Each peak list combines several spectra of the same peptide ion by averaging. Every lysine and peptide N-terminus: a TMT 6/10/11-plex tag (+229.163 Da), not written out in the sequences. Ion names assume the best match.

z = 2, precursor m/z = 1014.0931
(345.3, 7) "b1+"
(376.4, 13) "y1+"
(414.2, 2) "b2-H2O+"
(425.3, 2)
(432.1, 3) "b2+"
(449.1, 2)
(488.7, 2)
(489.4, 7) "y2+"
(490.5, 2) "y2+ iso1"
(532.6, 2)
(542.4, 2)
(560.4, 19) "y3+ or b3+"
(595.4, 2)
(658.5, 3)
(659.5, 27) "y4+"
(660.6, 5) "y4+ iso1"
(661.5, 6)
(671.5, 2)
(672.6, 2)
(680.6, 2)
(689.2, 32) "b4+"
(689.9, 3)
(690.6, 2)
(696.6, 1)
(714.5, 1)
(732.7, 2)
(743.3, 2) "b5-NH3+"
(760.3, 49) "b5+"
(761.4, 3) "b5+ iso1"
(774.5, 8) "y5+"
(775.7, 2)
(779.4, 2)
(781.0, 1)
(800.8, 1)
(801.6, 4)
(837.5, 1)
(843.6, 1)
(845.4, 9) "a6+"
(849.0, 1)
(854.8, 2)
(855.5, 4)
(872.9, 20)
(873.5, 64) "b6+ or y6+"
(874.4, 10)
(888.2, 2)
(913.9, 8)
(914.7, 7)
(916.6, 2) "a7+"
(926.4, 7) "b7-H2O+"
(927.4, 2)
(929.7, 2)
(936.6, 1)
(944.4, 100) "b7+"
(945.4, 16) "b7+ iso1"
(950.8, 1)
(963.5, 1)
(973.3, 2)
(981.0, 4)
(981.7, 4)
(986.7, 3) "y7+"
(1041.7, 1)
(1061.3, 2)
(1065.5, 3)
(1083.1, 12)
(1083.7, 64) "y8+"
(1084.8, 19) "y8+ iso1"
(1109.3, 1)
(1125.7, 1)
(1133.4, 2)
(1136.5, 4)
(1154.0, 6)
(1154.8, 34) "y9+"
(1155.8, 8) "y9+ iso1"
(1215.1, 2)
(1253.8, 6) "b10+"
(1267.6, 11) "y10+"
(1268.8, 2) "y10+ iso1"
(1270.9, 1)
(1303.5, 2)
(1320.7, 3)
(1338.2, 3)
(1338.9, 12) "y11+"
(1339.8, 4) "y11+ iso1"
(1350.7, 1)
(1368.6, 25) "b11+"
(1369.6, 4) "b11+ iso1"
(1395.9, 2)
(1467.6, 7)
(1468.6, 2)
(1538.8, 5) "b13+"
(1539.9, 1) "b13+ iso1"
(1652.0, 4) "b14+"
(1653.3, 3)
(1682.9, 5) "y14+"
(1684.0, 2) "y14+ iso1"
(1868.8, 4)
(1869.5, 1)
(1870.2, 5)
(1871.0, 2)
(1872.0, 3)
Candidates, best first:
* DSQEALAPLVDVALK	confident
PTMs: only the fixed ones; Calculated mass: 2026.1716 Da; Matched intensity: 75%; Protein match: Phosphoglucomutase, cytoplasmic 2 (P93805); Taxon: Zea mays; Order taken from the database: Q3-E4, L9-V10, V12-A13

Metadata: The sample under study is from Zea mays. MS2 fragmentation method: CID. Expect fragment mass errors of up to 0.5 m/z.